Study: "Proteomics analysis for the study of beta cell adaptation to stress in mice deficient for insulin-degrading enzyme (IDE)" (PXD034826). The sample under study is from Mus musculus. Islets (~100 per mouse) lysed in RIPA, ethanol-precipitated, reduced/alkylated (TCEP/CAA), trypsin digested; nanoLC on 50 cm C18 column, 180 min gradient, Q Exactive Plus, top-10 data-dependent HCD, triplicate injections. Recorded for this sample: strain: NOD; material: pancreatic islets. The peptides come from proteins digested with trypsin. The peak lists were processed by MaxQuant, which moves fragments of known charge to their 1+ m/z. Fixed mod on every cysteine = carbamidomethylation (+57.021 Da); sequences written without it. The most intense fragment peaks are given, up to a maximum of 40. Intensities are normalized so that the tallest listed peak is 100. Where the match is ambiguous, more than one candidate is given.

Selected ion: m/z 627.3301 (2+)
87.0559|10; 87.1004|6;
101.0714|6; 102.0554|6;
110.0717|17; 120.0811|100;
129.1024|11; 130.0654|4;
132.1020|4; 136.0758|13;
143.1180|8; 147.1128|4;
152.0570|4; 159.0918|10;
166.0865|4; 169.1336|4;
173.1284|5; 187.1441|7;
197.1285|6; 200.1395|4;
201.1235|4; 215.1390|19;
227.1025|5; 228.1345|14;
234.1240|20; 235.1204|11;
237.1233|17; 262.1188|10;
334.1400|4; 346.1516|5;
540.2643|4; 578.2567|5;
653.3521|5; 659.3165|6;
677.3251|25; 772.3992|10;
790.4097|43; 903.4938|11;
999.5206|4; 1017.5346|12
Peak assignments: 237.1233 [y2], 235.1204 [b2], 578.2567 [b5], 677.3251 [b6], 790.4097 [b7], 903.4938 [b8], 1017.5346 [b9], 334.1400 [y3-NH3], 346.1516 [b3-H2O], 659.3165 [b6-H2O], 772.3992 [b7-H2O], 999.5206 [b9-H2O], 200.1395 [internal-IN-CO], 227.1025 [internal-PE], 228.1345 [internal-IN], 234.1240 [internal-NF-CO], 262.1188 [internal-NF], 540.2643 [internal-PEVDV], 653.3521 [internal-PEVDVL], 87.0559 [imm. N], 102.0554 [imm. E], 110.0717 [imm. H], 120.0811 [imm. F]
Best candidate: HPEVDVLINFA
Confidence in the match: 99%
PTMs: none
Elemental formula: C58H88N14O17
Precursor error: +0.4 ppm
Share of listed intensity explained: 74%
Backbone bonds with an ion: 6 of 10
Protein match: ATP-citrate synthase (Acly, Q91V92)
Protein positions: 553-563
Organism: Mus musculus
Cleavage: one end was not made by the enzyme